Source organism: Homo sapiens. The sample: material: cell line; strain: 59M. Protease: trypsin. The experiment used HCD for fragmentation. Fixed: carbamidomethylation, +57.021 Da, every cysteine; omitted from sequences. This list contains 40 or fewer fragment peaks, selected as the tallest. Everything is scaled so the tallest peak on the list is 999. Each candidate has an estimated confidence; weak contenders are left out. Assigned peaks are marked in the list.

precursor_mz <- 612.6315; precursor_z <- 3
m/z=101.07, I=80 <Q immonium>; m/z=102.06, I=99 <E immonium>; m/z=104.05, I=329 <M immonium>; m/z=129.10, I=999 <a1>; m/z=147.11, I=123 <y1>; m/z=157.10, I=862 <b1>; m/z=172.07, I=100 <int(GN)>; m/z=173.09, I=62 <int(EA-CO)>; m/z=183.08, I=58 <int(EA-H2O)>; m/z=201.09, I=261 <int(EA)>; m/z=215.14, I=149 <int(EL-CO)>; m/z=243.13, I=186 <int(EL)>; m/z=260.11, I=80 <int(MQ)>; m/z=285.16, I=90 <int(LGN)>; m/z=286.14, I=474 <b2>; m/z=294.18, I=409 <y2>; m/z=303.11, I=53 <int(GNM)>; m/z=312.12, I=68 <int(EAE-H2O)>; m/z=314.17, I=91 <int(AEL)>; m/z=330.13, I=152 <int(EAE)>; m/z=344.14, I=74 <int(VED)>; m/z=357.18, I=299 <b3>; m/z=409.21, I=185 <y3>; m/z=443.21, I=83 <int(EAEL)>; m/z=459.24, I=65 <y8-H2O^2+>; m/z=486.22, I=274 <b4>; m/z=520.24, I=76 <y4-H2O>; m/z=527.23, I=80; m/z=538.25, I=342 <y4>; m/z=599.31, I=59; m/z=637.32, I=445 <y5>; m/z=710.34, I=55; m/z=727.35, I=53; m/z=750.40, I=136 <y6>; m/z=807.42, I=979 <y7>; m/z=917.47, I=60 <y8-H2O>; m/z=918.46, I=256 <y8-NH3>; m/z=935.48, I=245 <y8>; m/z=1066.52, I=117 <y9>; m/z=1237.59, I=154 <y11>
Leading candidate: (carb)-LEAELGNMQGLVEDFK
Confidence in the match: almost certain, 99%
Other contenders: -
Theoretical neutral mass: 1834.8771 Da
Intensity explained: 97%
Precursor neutral mass: 1834.873 Da
Residues the ladder does not order: G6-N7